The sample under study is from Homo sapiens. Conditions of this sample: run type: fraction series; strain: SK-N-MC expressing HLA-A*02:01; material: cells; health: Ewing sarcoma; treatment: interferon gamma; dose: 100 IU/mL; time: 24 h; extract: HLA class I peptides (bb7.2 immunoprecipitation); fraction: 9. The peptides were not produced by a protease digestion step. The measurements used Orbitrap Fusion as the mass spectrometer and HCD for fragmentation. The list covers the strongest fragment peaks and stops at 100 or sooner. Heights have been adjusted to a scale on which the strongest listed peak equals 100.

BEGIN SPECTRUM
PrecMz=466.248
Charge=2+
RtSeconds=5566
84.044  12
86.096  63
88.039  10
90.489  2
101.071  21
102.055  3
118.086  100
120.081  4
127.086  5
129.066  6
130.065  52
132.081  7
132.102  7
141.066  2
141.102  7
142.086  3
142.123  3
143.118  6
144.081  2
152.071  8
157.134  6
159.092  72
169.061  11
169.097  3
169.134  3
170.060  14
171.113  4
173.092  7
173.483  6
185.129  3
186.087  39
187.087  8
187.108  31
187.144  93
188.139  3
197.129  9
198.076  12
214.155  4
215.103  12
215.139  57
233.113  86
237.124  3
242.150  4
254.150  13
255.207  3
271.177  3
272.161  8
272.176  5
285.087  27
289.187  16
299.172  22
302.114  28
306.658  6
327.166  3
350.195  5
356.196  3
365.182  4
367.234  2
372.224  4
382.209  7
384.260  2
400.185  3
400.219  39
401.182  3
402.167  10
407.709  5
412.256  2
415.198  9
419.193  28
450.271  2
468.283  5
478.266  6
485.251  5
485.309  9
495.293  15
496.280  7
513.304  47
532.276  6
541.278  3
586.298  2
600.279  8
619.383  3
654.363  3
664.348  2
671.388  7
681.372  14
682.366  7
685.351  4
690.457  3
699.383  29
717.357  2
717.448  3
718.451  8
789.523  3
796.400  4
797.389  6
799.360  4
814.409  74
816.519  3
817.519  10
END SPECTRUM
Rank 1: TLGQIWDV [0.99]
Modified residues: none | Chemical formula: C43H66N10O13 | Monoisotopic mass: 930.4811 Da | Share of listed intensity explained: 71% | Bonds covered: 6 of 7 | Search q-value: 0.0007 | From protein: Cytoplasmic dynein 1 heavy chain 1 (DYNC1H1, Q14204) | Location: 1430-1437 | Taxon: Homo sapiens | Residues the ladder does not order: T1-L2
Assignments: 84.044 -> imm. Q-NH3; 86.096 -> imm. L/I; 88.039 -> imm. D; 101.071 -> imm. Q; 118.086 -> y(1); 143.118 -> LG-CO internal; 159.092 -> imm. W; 171.113 -> LG internal; 186.087 -> GQ internal; 187.144 -> a(2); 197.129 -> b(2)-H2O; 214.155 -> QI-CO internal; 215.103 -> y(2)-H2O; 215.139 -> b(2); 233.113 -> y(2); 242.150 -> QI internal; 254.150 -> b(3)-H2O; 272.161 -> b(3); 299.172 -> LGQ internal; 302.114 -> WD internal; 372.224 -> a(4); 382.209 -> b(4)-H2O; 400.219 -> b(4); 401.182 -> y(3)-H2O; 412.256 -> LGQI internal; 415.198 -> IWD internal; 419.193 -> y(3); 485.251 -> GQIW internal; 485.309 -> a(5); 495.293 -> b(5)-H2O; 496.280 -> b(5)-NH3; 513.304 -> b(5); 532.276 -> y(4); 671.388 -> a(6); 681.372 -> b(6)-H2O; 699.383 -> b(6); 717.357 -> y(6); 796.400 -> b(7)-H2O; 797.389 -> b(7)-NH3; 814.409 -> b(7)